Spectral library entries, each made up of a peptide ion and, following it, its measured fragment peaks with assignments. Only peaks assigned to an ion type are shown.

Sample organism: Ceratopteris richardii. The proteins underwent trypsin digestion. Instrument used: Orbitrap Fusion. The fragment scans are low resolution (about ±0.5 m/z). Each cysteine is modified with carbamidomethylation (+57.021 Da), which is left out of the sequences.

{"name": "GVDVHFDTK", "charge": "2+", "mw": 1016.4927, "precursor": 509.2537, "ms2": {"230.07": [3, "y2-18"],"248.13": [25, "y2"],"272.20": [4, "b3"],"363.12": [2, "y3"],"373.73": [4, "y6^2+"],"431.32": [12, "y7^2+"],"480.25": [2, "a5"],"500.43": [100, "p-18^2+"],"647.24": [12, "y5"],"648.30": [3, "y5 13C"],"655.31": [2, "b6"],"746.33": [3, "y6"],"770.28": [52, "b7"],"771.27": [20, "b7 13C"],"861.33": [11, "y7"],"862.40": [3, "y7 13C"],"871.35": [3, "b8"],"872.45": [2, "b8 13C"]}}
Confidence: near certain, 99%

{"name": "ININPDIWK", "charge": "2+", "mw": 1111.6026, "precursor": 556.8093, "ms2": {"228.19": [43, "b2"],"333.24": [12, "y2"],"341.23": [15, "b3"],"438.24": [12, "b4-17"],"443.36": [7, "y7^2+"],"446.41": [11, "y3"],"455.40": [55, "b4"],"500.48": [6, "y8^2+"],"658.37": [82, "y5"],"659.42": [24, "y5 13C"],"772.36": [78, "y6"],"773.34": [28, "y6 13C"],"885.48": [100, "y7"],"886.49": [45, "y7 13C"],"999.55": [13, "y8"]}}
Confidence: near certain, 99%

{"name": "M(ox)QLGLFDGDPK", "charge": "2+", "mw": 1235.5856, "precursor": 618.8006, "ms2": {"244.20": [14, "y2"],"389.19": [15, "b3"],"531.07": [16, "y5"],"609.97": [100, "p-18^2+"],"678.23": [24, "y6"],"791.29": [15, "y7"],"848.37": [37, "y8"],"849.35": [23, "y8 13C"],"961.46": [19, "y9"],"993.42": [45, "b9"],"994.40": [20, "b9 13C"]}}
Confidence: near certain, 99%

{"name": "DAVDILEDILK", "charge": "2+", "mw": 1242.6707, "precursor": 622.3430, "ms2": {"286.07": [46, "b3"],"514.26": [48, "b5"],"520.47": [27, "y9-18^2+"],"613.09": [100, "p-18^2+"],"730.44": [64, "y6"],"843.40": [29, "y7"],"958.45": [73, "y8"],"959.54": [31, "y8 13C"],"1057.47": [50, "y9"]}}
Confidence: near certain, 99%